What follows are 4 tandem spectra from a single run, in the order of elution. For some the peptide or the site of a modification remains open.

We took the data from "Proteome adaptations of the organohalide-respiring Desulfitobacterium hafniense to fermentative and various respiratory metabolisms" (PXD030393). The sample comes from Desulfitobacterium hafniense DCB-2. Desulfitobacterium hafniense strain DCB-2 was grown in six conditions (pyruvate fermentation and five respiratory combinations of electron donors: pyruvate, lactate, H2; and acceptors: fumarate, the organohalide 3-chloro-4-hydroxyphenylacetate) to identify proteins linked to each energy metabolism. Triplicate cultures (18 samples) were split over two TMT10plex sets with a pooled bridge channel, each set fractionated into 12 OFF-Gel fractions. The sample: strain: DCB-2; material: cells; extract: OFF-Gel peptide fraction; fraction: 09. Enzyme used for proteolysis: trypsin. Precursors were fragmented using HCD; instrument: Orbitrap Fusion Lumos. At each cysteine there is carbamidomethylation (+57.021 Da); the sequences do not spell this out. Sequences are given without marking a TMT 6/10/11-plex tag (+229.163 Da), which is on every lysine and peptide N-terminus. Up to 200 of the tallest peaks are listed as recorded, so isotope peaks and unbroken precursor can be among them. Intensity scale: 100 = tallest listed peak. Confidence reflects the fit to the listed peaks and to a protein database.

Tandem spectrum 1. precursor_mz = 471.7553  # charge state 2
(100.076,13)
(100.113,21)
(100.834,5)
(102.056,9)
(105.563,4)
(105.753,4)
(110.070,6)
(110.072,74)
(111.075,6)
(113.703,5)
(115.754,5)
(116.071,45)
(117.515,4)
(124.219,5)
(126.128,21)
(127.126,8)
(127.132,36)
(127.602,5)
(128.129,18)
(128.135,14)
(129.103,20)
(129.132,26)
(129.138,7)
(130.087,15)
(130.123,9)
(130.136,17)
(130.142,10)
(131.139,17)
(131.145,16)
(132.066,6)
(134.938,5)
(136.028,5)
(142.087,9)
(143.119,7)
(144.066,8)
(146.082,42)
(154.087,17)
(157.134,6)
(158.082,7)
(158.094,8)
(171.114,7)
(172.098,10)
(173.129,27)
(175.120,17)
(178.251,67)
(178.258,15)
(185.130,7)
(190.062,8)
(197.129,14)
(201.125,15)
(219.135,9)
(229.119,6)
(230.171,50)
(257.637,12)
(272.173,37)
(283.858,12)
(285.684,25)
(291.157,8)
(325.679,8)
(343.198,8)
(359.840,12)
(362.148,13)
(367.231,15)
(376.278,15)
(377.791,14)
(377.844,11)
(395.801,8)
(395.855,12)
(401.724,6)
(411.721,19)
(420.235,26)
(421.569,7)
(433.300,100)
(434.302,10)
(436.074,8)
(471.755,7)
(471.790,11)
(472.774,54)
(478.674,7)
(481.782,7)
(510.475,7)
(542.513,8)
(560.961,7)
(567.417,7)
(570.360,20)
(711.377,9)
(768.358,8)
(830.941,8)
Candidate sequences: not identified
Observed mass: 941.496 Da

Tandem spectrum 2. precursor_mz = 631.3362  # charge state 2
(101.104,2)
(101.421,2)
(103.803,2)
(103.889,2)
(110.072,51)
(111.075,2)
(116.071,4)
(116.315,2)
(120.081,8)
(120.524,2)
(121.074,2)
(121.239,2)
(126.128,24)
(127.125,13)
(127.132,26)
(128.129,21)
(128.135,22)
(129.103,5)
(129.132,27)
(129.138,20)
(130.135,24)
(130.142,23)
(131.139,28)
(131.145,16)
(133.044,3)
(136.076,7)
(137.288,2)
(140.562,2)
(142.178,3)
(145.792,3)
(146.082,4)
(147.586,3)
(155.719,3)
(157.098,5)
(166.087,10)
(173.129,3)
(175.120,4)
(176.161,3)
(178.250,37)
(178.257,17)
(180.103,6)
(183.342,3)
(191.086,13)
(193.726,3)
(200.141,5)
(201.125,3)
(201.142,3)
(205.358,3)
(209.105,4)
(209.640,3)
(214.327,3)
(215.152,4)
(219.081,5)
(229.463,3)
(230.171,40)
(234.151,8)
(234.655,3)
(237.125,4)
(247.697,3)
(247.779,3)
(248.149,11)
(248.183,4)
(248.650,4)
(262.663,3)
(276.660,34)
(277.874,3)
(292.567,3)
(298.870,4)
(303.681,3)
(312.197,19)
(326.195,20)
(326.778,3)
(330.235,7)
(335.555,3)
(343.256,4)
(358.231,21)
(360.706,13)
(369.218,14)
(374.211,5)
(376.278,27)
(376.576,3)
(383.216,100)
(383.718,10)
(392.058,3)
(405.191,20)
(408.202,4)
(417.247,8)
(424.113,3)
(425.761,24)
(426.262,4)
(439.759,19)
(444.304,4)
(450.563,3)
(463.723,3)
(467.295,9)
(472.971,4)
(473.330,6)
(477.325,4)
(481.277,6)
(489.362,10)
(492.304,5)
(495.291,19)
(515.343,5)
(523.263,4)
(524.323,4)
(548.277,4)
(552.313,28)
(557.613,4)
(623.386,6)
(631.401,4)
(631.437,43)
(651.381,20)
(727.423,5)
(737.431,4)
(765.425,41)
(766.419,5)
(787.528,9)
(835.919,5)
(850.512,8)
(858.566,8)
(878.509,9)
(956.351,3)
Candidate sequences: not identified
Observed mass: 1260.658 Da

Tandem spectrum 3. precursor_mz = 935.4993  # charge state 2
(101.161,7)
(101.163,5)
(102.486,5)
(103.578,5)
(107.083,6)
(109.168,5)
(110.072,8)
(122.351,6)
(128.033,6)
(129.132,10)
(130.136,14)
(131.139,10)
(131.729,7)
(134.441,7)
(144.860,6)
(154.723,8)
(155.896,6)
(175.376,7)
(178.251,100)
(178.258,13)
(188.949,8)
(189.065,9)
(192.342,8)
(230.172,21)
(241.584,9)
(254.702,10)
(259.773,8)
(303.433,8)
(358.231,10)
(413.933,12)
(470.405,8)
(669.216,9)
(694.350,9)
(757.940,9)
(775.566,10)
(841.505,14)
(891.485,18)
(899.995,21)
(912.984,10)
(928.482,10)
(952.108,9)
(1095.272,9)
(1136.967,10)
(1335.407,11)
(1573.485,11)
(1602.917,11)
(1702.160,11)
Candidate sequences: not identified
Observed mass: 1868.984 Da

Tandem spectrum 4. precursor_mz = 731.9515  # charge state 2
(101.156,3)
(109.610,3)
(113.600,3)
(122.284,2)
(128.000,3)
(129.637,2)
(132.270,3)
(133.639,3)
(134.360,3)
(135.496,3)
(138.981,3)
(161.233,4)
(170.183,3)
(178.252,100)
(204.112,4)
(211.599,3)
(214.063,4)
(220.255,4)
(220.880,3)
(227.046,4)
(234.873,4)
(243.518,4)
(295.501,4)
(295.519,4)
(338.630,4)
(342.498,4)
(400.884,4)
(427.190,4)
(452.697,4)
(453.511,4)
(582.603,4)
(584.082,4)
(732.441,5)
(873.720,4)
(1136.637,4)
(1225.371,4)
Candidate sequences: unknown
Observed mass: 1461.888 Da